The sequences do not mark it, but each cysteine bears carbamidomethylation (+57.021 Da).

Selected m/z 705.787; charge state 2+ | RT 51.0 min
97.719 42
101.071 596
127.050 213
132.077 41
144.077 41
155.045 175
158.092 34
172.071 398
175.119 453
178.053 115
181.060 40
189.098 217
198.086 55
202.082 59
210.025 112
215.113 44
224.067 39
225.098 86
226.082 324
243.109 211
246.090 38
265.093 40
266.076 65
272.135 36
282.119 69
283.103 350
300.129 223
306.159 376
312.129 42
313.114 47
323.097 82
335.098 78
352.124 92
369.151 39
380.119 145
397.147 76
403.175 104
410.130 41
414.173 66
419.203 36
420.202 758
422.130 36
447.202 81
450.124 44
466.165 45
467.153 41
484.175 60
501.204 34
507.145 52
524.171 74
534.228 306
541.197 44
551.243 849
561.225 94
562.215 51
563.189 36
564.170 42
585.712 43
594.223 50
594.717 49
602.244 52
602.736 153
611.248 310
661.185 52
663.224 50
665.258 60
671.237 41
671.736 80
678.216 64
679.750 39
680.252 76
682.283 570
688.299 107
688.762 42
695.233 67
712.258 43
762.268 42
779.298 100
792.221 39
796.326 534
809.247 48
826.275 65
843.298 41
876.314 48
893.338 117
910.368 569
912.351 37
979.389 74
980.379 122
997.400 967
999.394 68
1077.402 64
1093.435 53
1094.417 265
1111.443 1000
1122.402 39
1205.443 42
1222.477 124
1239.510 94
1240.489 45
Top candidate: GNQNSNNMMNMR
Match probability: 99%
PTMs: none
Molecular formula: C51H87N21O20S3
Monoisotopic mass: 1409.5598 Da
Intensity explained: 69%
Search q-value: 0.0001
Annotated peaks: 101.071 Imm-Q, 144.077 a2, 155.045 b2-NH3, 158.092 y1-NH3, 172.071 b2, 175.119 y1, 202.082 internal NS, 215.113 internal NQ-CO, 243.109 internal NQ, 246.090 internal NM, 272.135 a3, 282.119 b3-H2O, 283.103 b3-NH3, 300.129 b3, 306.159 y2, 397.147 b4-NH3, 403.175 y3-NH3, 414.173 b4, 420.202 y3, 484.175 b5-NH3, 501.204 b5, 551.243 y4, 611.248 y10-H2O++, 665.258 y5-NH3, 682.283 y5, 712.258 b7-NH3, 779.298 y6-NH3, 796.326 y6, 843.298 b8-NH3, 893.338 y7-NH3, 910.368 y7, 979.389 y8-H2O, 980.379 y8-NH3, 997.400 y8, 1093.435 y9-H2O, 1094.417 y9-NH3, 1111.443 y9, 1222.477 y10-NH3, 1239.510 y10

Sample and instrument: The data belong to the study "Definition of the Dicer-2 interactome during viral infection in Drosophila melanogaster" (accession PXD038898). The analysed material came from Drosophila melanogaster. The sample: material: whole adult flies; extract: anti-GFP immunoprecipitate. The proteins had been digested by trypsin. Note that the instrument was Q Exactive.